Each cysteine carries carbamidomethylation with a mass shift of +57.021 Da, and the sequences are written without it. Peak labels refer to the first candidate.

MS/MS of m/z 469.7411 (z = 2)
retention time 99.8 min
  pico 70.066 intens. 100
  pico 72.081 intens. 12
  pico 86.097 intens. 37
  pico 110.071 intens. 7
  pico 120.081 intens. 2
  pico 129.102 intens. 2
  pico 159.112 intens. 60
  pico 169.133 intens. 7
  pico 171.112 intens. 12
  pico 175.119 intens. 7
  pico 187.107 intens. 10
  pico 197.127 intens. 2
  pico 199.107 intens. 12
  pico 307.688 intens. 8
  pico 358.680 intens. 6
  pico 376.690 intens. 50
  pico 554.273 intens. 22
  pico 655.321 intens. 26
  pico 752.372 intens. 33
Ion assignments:
175.12: y1 +R
554.27: y4 +TMF
655.32: y5 +T
752.37: y6 +P
376.69: y6²⁺
187.11: b2 +SV
159.11: a2
169.13: int(VP-CO)
171.11: int(PT-CO)
197.13: int(VP)
199.11: int(PT)
70.07: immonium P
72.08: immonium V
120.08: immonium F
Top candidate: SVPTTMFR (near certain)
Formula: C41H67N11O12S
Precursor mass error: -1.6 ppm
Explained intensity: 85%
Species: Pseudomonas putida
Neutral mass: 937.468 Da
Stretches of unproven order: S1-V2, T5-F7

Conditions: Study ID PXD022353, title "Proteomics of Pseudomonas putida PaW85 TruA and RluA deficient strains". Sample species: Pseudomonas putida KT2440. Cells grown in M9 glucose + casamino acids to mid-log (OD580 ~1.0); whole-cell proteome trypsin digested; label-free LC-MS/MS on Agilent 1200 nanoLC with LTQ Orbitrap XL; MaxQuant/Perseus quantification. The sample: strain: PaW85 (KT2440 isogenic); material: whole cells; genotype: rluA deletion; medium: M9 glucose + casamino acids; time: mid-log phase. Cleaved with trypsin. The measurements were made on LTQ Orbitrap XL.